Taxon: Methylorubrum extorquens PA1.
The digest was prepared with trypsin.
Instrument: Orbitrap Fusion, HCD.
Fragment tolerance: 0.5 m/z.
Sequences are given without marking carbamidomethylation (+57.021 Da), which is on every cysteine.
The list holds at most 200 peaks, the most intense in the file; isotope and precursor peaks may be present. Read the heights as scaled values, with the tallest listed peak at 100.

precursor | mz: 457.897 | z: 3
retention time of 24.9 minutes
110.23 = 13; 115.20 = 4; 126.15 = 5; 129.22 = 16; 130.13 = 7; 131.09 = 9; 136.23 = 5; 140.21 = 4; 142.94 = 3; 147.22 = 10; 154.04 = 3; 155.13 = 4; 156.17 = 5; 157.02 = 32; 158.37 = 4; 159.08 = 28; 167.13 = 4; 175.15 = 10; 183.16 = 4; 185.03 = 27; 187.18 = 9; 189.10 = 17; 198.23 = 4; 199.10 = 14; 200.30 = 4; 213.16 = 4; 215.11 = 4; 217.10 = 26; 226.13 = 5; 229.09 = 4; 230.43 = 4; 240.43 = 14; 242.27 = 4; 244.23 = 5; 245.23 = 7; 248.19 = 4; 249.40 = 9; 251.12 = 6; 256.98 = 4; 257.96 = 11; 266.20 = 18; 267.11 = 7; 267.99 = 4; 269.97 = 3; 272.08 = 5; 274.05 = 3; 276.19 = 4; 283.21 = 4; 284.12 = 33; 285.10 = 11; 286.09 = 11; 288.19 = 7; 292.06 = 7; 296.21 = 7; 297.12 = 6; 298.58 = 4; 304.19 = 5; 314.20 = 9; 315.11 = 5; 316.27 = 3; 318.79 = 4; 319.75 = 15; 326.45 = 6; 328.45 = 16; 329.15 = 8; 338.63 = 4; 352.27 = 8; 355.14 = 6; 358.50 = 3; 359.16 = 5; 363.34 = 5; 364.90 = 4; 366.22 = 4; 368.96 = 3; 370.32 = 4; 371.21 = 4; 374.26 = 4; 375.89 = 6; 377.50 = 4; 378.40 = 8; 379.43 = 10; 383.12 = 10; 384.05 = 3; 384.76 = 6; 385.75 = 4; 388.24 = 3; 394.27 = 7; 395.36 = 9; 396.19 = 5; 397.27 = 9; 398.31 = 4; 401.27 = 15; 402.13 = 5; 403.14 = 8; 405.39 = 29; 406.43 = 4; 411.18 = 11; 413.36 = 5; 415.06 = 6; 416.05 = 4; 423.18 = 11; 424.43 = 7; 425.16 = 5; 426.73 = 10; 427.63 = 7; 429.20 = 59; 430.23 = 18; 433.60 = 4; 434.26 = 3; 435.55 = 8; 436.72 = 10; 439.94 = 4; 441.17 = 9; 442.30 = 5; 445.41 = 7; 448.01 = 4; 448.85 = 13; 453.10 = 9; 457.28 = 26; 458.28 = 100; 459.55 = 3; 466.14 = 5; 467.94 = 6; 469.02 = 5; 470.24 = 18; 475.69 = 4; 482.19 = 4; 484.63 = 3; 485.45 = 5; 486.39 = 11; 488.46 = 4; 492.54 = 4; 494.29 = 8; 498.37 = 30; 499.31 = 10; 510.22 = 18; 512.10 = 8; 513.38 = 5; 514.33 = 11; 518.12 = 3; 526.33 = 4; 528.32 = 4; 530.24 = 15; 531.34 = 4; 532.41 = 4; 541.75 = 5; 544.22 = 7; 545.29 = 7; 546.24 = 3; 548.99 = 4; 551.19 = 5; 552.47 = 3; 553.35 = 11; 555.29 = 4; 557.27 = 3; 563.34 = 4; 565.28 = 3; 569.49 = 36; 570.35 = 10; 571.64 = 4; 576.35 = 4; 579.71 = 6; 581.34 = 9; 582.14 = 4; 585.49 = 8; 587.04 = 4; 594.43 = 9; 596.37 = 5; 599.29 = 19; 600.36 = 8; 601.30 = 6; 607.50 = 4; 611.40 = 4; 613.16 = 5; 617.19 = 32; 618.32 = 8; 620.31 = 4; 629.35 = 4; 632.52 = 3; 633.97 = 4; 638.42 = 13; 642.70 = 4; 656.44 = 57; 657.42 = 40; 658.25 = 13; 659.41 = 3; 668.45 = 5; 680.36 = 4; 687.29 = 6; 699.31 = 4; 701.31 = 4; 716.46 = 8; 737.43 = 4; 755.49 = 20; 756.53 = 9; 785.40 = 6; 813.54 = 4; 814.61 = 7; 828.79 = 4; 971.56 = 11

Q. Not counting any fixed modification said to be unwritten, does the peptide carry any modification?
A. No, none to report.

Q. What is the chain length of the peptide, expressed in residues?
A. 13 amino acid residues.

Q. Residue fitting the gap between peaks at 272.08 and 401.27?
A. The gap equals 129.19 and corresponds to glutamate (E), which has a residue mass of 129.04.

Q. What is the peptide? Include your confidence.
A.
- SPSESEVSATLHK [0.99]

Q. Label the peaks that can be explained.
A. [(147.22, "y1"), (284.12, "y2"), (397.27, "y3"), (498.37, "y4"), (569.49, "y5"), (656.44, "y6"), (755.49, "y7"), (378.40, "y7++"), (971.56, "y9"), (486.39, "y9++"), (594.43, "y11++"), (185.03, "b2"), (272.08, "b3"), (401.27, "b4"), (617.19, "b6"), (716.46, "b7"), (266.20, "y2-H2O"), (157.02, "a2"), (110.23, "immonium H"), (402.13, "b4 iso1"), (499.31, "y4 iso1"), (570.35, "y5 iso1"), (618.32, "b6 iso1"), (756.53, "y7 iso1")]

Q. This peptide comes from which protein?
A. MBL fold metallo-hydrolase (BK022_09665, A0A1S1PA35), residues 210 to 222 (not unique: other genes encoding it, 1).

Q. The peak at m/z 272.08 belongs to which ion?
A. m/z 272.08 is assigned as b3, that is, the first 3 residues (SPS), charge 1+.

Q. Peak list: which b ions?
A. b2, b3, b4, b6 and b7.

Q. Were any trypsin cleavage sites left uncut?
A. None present.